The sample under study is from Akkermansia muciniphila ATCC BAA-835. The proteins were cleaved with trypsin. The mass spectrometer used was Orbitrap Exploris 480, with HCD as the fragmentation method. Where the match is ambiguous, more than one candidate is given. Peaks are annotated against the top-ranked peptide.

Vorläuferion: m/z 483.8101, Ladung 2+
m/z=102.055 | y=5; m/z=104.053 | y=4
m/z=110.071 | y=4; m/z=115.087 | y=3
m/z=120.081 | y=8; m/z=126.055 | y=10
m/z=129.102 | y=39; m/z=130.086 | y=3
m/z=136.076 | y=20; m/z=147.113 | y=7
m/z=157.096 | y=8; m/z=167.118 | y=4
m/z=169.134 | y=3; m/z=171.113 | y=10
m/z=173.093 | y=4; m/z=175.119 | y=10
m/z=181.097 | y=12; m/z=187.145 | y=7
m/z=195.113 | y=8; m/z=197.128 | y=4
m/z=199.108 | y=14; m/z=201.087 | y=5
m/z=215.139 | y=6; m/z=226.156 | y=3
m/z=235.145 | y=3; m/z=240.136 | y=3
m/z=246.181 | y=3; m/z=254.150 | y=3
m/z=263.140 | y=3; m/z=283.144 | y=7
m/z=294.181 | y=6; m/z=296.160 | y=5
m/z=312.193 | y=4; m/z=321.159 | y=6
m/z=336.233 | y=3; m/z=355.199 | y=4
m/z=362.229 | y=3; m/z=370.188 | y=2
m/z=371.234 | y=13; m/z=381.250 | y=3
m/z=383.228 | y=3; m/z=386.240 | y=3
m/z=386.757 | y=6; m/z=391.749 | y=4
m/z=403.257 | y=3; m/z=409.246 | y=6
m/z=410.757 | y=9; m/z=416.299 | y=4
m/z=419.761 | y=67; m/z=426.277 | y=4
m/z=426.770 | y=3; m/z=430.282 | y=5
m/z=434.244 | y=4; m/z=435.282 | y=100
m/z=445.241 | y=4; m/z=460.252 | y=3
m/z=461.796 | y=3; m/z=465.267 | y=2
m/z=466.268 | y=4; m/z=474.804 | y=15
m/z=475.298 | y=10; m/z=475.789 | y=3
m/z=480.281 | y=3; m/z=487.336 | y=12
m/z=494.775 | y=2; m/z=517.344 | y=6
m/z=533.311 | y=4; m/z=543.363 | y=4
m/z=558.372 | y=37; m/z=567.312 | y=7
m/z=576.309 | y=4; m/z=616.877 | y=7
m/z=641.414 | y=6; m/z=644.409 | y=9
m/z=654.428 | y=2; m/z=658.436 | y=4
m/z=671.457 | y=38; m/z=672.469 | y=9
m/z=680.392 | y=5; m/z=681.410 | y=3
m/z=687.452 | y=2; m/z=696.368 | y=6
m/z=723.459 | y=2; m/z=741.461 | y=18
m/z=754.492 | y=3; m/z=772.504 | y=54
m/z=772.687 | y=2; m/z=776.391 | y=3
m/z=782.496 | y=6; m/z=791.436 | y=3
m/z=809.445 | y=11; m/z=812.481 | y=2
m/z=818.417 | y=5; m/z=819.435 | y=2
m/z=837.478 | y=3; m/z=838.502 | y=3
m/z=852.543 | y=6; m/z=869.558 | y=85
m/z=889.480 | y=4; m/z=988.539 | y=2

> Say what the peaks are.
147.113,y1 +K
416.299,y3 +LR
487.336,y4 +A
558.372,y5 +A
671.457,y6 +L
336.233,y6^2
772.504,y7 +T
386.757,y7^2
869.558,y8 +P
435.282,y8^2
195.113,b2 +PP
296.160,b3 +T
409.246,b4 +L
480.281,b5 +A
410.757,b8^2 +ALR
129.102,y1-H2O
130.086,y1-NH3
654.428,y6-NH3
754.492,y7-H2O
426.277,y8-H2O^2
426.770,y8-NH3^2
533.311,b6-H2O
167.118,a2
381.250,a4
474.804,parent-H2O^2
475.298,parent-NH3^2
171.113,int PT-CO
181.097,int PT-H2O
187.145,int TL-CO
197.128,int TL-H2O
199.108,int PT
215.139,int TL
294.181,int PTL-H2O
312.193,int PTL
383.228,int PTLA

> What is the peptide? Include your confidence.
PPTLAALRK
How sure: 0.99

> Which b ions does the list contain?
b2, b3, b4, b5 and b8.

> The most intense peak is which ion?
m/z 435.282, ion y8^2, the last 8 residues (PTLAALRK), charge 2+.

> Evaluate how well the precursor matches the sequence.
By calculation the m/z is 483.8084, which means an error of +3.6 ppm.

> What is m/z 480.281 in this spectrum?
mz=480.281; ion=b5; description=the first 5 residues (PPTLA), charge 1+